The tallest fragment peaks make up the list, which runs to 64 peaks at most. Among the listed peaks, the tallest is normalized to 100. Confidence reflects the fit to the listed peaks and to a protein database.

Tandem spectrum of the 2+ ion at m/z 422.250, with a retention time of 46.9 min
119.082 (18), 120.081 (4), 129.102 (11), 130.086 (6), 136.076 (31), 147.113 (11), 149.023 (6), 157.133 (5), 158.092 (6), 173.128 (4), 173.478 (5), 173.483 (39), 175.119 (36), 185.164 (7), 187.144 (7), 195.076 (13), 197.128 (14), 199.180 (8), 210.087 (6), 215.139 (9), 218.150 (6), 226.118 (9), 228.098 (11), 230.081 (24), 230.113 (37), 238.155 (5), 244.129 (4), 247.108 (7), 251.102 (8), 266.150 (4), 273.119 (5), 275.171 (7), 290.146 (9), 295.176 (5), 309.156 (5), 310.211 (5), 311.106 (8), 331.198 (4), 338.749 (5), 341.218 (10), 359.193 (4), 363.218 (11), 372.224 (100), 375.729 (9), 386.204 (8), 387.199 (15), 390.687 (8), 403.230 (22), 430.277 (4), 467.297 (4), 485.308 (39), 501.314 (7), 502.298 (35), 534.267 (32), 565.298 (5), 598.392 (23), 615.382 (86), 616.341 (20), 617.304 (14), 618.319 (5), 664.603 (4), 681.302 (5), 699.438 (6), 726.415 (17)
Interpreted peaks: 147.113 y(1) +K; 218.150 y(2) +A; 275.171 y(3) +G; 372.224 y(4) +P; 485.308 y(5) +I; 598.392 y(6) +L; 699.438 y(7) +T; 359.193 b(4); 129.102 y(1)-H2O; 130.086 y(1)-NH3; 341.218 y(7)-H2O^2; 228.098 b(3)-H2O; 331.198 a(4); 226.118 int(PGA)
Top candidate: GSTLIPGAK - 99%
Modified residues: none; Monoisotopic mass: 842.4862 Da; Intensity explained: 27%; From protein: Phosphoglycolate phosphatase (CHLRE_10g438100v5, A8IG47); Residues: 30-38; Order not shown by the fragments: G1-S2

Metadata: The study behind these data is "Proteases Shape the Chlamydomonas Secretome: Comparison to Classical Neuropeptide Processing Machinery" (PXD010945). Species sampled: Chlamydomonas reinhardtii. The sample: material: soluble secretome of mating gametes; extract: SDS-PAGE gel slice, tryptic digest. Peptides were produced with trypsin as the protease. The instrument was Orbitrap Fusion, and the fragmentation method was HCD.